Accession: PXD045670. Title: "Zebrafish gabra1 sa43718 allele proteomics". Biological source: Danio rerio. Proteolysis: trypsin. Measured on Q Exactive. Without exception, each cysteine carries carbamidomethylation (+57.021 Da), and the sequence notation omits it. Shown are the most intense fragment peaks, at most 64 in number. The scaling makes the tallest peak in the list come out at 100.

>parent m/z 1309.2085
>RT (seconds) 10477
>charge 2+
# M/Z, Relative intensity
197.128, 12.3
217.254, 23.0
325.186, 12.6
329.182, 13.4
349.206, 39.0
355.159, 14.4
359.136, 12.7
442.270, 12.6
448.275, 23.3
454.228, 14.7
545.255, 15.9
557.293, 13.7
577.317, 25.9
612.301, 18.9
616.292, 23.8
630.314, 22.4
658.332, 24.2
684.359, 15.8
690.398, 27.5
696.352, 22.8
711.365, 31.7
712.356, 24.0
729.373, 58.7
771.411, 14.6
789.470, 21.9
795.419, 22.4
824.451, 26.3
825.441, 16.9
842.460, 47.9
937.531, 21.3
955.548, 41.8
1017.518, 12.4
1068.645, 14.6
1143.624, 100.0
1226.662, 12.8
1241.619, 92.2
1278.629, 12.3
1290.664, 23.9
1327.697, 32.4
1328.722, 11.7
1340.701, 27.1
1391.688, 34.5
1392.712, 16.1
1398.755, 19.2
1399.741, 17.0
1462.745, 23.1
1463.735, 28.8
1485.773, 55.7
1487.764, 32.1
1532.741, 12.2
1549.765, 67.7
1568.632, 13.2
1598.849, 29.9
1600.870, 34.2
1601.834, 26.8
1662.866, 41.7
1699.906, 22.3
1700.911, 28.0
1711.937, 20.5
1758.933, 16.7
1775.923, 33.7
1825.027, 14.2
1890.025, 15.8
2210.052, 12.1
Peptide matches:
* LATDTQVILLSATM(ox)PQEVLEVTTK | very high, 99%
Modified residues: oxidation on M14
Molecular formula: C114H197N27O40S
Precursor error: +3.5 ppm
Bonds covered: 15 of 23
Taxon: Danio rerio
Precursor neutral mass: 2616.402 Da
Order taken from the database: L1-Q6, P15-Q16, T22-K24
Annotated peaks: 1143.624 -> y(10); 1549.765 -> y(14); 729.373 -> b(7); 1485.773 -> y(14)-64; 842.460 -> b(8); 955.548 -> b(9); 1662.866 -> y(15); 349.206 -> y(3); 1391.688 -> y(12); 1775.923 -> y(16); 711.365 -> b(7)-18; 1598.849 -> y(15)-64; 1700.911 -> b(16) iso1; 690.398 -> y(6); 824.451 -> b(8)-18; 577.317 -> y(5); 712.356 -> b(7)-17; 1290.664 -> y(11); 448.275 -> y(4); 1462.745 -> y(13); 696.352 -> y(12)(2+); 630.314 -> b(6); 1699.906 -> b(16); 789.470 -> y(7); 937.531 -> b(9)-18; 1711.937 -> y(16)-64; 612.301 -> b(6)-18; 825.441 -> b(8)-17; 1758.933 -> y(16)-17; 454.228 -> int. PQEV; 1068.645 -> b(10); 355.159 -> int. PQE; 1825.027 -> y(17)-64; 329.182 -> int. TQV; 1226.662 -> y(11)-64; 1532.741 -> y(14)-17